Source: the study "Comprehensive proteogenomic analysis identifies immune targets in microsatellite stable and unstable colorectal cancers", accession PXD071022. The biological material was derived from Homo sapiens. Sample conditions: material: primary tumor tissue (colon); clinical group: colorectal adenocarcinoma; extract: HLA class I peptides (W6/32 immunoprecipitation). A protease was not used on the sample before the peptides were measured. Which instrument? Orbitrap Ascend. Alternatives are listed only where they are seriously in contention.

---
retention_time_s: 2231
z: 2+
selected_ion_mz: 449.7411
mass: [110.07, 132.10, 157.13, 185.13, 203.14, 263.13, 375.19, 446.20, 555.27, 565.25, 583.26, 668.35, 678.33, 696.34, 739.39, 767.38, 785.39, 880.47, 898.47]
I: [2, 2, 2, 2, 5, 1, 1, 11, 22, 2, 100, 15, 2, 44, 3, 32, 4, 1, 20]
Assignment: SRSDHLAL, confident, 99%
Monoisotopic mass: 897.4668 Da
Mass error: +0.9 ppm
Bond coverage: 4 of 7
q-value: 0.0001
Observed mass: 897.468 Da
Order not fixed by the main ion series: S1-D4
Peak labels:
ion	m/z
immonium H	110.07
y_1+	132.10
y_2-H2O+	185.13
y_2+	203.14
b_7-H2O++	375.19
b_4+	446.20
a_5+	555.27
b_5-H2O+	565.25
b_5+	583.26
a_6+	668.35
b_6-H2O+	678.33
b_6+	696.34
a_7+	739.39
b_7+	767.38
precursor+	898.47